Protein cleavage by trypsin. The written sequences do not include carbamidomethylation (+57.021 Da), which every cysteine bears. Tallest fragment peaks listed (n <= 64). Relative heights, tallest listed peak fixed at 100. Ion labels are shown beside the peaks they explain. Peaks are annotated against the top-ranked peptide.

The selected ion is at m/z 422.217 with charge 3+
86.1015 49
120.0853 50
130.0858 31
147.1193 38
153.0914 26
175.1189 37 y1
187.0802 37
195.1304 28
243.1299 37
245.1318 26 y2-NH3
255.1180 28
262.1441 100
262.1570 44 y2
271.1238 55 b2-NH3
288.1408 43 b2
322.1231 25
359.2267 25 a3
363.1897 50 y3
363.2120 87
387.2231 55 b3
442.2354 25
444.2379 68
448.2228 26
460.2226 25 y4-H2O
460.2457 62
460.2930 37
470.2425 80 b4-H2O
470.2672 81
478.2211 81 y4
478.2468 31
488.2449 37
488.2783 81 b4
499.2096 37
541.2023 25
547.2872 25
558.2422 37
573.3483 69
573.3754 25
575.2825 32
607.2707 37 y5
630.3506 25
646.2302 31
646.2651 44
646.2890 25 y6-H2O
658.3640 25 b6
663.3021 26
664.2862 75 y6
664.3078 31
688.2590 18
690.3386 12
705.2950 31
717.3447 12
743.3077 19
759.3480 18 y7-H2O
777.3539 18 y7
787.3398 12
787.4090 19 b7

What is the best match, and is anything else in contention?
RMVTLGEDTSR
Reliability: 0.99

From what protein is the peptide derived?
Glutathionylspermidine synthase preATP-grasp family protein (EC574_00215, A0A083YCV7, Helicobacter pylori), residues 158 to 168 (not unique: other genes encoding it, 34).

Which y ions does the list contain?
y1, y2, y3, y4, y5, y6 and y7.

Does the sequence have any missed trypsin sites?
1 (after R1).

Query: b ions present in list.
b2, b3, b4, b6 and b7.